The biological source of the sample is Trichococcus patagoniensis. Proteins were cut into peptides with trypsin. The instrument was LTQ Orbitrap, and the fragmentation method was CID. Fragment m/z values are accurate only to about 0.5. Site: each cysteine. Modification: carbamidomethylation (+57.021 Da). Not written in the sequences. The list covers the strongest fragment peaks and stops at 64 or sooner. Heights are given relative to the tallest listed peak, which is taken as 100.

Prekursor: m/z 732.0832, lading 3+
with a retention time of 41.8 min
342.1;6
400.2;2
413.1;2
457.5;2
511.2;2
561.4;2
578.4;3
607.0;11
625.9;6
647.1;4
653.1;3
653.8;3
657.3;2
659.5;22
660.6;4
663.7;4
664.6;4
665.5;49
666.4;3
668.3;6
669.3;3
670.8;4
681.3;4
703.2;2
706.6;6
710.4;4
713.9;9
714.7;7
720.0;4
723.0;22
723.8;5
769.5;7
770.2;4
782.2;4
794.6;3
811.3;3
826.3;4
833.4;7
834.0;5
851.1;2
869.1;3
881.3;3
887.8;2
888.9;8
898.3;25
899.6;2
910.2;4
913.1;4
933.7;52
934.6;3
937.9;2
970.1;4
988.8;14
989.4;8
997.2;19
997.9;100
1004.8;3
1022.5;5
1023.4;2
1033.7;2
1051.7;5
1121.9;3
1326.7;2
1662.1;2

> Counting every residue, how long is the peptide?
Number of residues: 20.

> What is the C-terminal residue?
The residue is lysine (K).

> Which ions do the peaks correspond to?
y10++ at 578.4, y11++ at 607.0, y12++ at 663.7, y13++ at 720.0, y14++ at 769.5, y16++ at 898.3, y17++ at 933.7, y18++ at 997.9, y18+++ at 665.5, b4+ at 400.2, b6+ at 657.3, y18-H2O++ at 988.8, y18-NH3++ at 989.4, y18-H2O+++ at 659.5

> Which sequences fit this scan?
{"SIQAEQVLLGEIPDLKNAQK": "fairly confident, 90%"}

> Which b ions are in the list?
b4 and b6.